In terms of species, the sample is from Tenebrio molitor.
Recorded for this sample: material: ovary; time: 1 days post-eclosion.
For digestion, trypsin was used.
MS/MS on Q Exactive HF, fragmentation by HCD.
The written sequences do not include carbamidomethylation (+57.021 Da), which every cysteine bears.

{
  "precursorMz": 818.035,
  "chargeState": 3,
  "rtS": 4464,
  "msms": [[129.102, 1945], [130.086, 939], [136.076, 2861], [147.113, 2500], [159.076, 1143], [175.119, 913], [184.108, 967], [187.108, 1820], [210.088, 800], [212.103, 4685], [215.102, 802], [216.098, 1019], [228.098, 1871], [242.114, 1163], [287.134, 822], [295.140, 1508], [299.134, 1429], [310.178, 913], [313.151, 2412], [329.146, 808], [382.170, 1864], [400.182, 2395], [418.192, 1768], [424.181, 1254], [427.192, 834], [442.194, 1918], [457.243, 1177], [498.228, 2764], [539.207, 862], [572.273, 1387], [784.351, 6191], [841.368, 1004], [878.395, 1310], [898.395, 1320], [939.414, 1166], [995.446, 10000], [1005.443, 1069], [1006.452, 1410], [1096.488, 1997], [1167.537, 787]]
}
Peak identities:
| m/z | ion |
|---|---|
| 129.102 | y1-H2O |
| 130.086 | y1-NH3 |
| 136.076 | Imm-Y |
| 147.113 | y1 |
| 159.076 | b2 |
| 184.108 | PN-CO internal |
| 212.103 | PN internal |
| 216.098 | NT internal |
| 228.098 | b3-H2O |
| 287.134 | TNA internal |
| 295.140 | TPN-H2O internal |
| 299.134 | b4-H2O |
| 310.178 | y2 |
| 313.151 | TPN internal |
| 400.182 | b5-H2O |
| 418.192 | b5 |
| 424.181 | PNPD internal |
| 427.192 | PNTN internal |
| 442.194 | PNTE internal |
| 457.243 | y3 |
| 498.228 | y8^2 |
| 539.207 | PNPDD internal |
| 572.273 | y4 |
| 784.351 | y6 |
| 841.368 | b9-H2O |
| 898.395 | y7 |
| 939.414 | b10-NH3 |
| 995.446 | y8 |
| 1096.488 | y9 |
| 1167.537 | y10 |
Peptide matches: {"ASSATPNTEPNTNATPNPDDFYK": "confident"}
Molecular formula: C104H154N28O41 | Explained intensity: 84% | Bonds covered: 11 of 22 | Protein: STI1 domain-containing protein (GEV33_003896, A0A8J6HP52) | Position in protein: 260-282 | Observed mass: 2451.083 Da | Order taken from the database: A1-S2, S3-T5, P6-N13, P18-D19